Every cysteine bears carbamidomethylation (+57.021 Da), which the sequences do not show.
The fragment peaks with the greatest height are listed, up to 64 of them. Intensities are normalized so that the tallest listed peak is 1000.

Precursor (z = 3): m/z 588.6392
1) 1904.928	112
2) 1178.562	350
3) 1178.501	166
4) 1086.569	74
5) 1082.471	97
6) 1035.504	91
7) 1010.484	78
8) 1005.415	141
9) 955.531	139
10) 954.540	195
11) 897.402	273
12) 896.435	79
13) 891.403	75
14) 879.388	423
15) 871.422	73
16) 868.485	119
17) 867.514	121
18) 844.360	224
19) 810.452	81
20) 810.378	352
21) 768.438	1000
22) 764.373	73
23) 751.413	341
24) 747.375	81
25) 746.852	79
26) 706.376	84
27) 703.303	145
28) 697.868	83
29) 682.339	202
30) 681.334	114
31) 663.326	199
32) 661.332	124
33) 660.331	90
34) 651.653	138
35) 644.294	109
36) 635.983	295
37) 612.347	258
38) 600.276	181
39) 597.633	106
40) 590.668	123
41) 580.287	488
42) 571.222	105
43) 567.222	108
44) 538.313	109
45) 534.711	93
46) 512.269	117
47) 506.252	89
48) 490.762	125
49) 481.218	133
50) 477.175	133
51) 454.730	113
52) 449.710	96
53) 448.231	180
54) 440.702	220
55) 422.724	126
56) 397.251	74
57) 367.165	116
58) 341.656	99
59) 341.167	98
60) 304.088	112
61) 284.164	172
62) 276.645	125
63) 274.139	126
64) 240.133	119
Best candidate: SQHQVTESVGVNTLHK
Assignment confidence: 99%
Monoisotopic mass: 1762.8962 Da | Error: -0.2 ppm | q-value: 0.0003 | Organism: Mus musculus | Neutral mass: 1762.896 Da
Ion assignments: 768.438 -> y7; 580.287 -> b5; 879.388 -> b8-H2O; 810.378 -> b7; 751.413 -> y7-NH3; 897.402 -> b8; 612.347 -> y5; 440.702 -> b8-NH3++; 663.326 -> b6-H2O; 954.540 -> y9; 481.218 -> b4; 867.514 -> y8; 681.334 -> b6; 341.167 -> b6++; 1035.504 -> b10-H2O; 706.376 -> y13++; 697.868 -> y13-NH3++; 397.251 -> y3

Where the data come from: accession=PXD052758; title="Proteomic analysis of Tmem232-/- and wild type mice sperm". Sampled organism(s): Mus musculus. Experimental condition: material: sperm from caudal epididymis; time: 8 weeks old; multiplexed genotypes: Tmem232 knockout and wild type. Protease for the digest: trypsin. Data acquired on timsTOF Pro. Fragment peaks have been charge-reduced to 1+ wherever their charge could be determined.